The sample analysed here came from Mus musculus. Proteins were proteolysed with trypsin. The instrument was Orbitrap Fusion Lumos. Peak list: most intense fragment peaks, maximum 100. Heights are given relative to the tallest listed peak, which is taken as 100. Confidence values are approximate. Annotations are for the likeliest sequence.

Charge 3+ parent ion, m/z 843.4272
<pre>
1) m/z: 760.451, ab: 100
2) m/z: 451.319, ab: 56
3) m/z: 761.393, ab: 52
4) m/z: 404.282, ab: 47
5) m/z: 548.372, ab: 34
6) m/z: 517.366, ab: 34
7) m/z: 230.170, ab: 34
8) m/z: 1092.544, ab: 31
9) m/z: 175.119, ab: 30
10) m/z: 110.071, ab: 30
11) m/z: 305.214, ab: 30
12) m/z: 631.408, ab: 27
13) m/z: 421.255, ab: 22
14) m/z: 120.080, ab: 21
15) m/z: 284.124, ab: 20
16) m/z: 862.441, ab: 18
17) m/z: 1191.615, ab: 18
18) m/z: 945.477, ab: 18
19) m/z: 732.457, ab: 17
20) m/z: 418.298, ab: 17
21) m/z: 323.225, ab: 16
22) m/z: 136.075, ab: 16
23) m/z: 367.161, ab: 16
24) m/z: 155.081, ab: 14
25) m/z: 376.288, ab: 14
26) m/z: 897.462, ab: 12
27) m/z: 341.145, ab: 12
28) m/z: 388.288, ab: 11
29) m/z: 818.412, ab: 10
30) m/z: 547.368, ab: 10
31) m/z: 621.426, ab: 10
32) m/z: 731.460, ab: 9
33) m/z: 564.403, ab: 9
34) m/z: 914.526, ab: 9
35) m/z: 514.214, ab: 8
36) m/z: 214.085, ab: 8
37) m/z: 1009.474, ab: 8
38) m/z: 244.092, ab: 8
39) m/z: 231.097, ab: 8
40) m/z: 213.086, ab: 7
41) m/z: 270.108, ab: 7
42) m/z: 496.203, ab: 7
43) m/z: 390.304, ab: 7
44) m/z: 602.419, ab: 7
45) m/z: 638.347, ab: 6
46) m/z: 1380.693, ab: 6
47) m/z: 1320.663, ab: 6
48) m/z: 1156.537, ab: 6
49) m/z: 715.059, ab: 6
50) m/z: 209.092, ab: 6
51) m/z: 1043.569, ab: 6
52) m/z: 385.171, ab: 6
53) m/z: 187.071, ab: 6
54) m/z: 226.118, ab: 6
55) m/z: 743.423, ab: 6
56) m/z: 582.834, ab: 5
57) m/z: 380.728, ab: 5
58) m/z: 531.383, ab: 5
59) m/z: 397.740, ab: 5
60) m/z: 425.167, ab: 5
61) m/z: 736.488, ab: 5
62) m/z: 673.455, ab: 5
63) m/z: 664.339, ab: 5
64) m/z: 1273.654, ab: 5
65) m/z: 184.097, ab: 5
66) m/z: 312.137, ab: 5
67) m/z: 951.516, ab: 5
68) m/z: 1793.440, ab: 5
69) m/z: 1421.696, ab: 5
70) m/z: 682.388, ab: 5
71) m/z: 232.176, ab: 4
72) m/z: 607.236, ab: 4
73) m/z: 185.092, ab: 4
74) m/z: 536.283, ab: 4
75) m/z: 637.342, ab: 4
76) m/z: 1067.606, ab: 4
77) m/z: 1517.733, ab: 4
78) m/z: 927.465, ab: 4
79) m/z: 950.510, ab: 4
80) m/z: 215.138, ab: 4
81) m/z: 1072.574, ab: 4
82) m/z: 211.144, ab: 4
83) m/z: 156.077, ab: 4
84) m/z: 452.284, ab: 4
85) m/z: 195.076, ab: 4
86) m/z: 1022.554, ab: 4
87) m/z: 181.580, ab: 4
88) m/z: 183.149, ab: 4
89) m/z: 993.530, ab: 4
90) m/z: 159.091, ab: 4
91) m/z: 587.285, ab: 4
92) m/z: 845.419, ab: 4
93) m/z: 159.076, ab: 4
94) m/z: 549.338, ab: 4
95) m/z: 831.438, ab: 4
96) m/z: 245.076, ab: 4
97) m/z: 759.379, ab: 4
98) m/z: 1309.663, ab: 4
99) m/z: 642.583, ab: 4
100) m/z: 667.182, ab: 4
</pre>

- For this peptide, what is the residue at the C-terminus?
  The residue is arginine (R).

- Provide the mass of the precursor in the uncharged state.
  2527.260 Da [(m/z − 1.00728) × 3].

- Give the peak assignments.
  immonium F: 120.080
y1: 175.119
EPG internal: 284.124
tag ion: 305.214
NEP internal: 341.145
a1: 376.288
PGET internal: 385.171
b1: 404.282
y3: 421.255
PGETE internal: 514.214
b2: 517.366
y4: 536.283
PQDFV internal: 587.285
b3: 631.408
y5: 664.339
a4: 732.457
b4-NH3: 743.423
b4: 760.451
y6: 761.393
y7-NH3: 845.419
y7: 862.441
b6: 914.526
y8-CH4SO: 945.477
y8: 1009.474
b7: 1043.569
y9-CH4SO: 1092.544
y9: 1156.537
y10-CH4SO: 1191.615
b9: 1273.654
y11-CH4SO: 1320.663
y12-CH4SO: 1421.696

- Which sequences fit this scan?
  [+304.2071]-VINEPGETEVFM[+15.9949]TPQDFVR (confident)

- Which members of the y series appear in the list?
  y1, y3, y4, y5, y6, y7, y8 and y9.

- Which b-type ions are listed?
  b1, b2, b3, b4, b6, b7 and b9.

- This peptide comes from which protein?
  Calcium uptake protein 1, mitochondrial (Micu1, Q8VCX5), residues 138 to 156.